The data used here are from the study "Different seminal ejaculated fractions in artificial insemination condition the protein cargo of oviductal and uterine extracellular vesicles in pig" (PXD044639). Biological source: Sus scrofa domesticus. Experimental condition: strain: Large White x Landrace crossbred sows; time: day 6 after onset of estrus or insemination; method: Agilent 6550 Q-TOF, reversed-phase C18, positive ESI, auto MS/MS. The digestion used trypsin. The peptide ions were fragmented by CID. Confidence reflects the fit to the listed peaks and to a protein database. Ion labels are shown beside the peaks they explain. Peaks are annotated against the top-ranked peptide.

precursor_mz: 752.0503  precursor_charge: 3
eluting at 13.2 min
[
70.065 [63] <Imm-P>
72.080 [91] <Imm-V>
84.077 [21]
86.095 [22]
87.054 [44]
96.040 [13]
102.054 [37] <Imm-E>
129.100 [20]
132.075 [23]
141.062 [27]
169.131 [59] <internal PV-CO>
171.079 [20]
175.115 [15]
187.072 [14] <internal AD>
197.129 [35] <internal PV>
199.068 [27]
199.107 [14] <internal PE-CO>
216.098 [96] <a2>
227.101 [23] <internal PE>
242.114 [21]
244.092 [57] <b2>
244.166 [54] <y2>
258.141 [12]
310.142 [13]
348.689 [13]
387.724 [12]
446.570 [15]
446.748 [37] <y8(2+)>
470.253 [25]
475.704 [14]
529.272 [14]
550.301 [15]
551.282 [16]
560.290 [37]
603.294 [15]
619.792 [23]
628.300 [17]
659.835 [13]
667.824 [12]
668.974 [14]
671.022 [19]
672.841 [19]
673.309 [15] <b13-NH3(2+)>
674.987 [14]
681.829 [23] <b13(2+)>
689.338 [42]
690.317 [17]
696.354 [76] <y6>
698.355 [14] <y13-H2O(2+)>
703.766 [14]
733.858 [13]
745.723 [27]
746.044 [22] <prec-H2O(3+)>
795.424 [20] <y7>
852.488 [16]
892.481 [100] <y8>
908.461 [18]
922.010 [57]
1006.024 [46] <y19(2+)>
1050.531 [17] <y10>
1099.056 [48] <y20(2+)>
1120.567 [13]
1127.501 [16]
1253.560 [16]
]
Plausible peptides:
  GE[Carbamidomethyl]PVSADKYVTSAPVPEPEPK [unlikely]
Neutral mass: 2253.129 Da